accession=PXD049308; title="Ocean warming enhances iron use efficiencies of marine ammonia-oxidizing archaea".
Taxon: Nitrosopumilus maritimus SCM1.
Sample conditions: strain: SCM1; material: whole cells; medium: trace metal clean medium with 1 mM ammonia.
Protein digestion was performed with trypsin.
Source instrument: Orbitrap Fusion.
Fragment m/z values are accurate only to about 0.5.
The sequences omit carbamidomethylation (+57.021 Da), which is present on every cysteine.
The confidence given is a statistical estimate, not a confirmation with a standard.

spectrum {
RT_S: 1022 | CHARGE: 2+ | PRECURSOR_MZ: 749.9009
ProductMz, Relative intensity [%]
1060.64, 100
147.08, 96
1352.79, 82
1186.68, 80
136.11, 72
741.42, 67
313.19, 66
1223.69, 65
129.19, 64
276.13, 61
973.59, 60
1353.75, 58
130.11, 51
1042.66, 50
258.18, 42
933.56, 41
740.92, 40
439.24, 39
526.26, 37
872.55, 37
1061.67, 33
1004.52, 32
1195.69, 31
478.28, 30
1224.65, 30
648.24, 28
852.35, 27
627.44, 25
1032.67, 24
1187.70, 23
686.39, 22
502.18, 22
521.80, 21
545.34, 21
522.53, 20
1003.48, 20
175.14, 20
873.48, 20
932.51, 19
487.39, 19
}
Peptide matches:
- VGRPLYSVTSYEK, probability 99%
Molecular formula: C68H107N17O21
Monoisotopic mass: 1497.7827 Da
Error: +3.0 ppm
Intensity explained: 75%
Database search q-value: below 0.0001
Species: Nitrosopumilus maritimus
Observed mass: 1497.787 Da
Order not fixed by the main ion series: V1-R3, L5-Y6, S7-V8
Marked peaks:
1060.64  b10
147.08  y1
1352.79  b12
1186.68  y10
136.11  imm Y
313.19  b3
1223.69  b11
129.19  a2 or y1-18
276.13  y2
973.59  b9
1353.75  b12 iso1
258.18  y2-18
740.92  prec-18^2+
439.24  y3
526.26  y4
872.55  b8
1061.67  b10 iso1
478.28  b9-18^2+
1224.65  b11 iso1
627.44  y5
1032.67  a10
1187.70  y10 iso1
686.39  b6
521.80  b10-18^2+
545.34  y9^2+
873.48  b8 iso1
487.39  b9^2+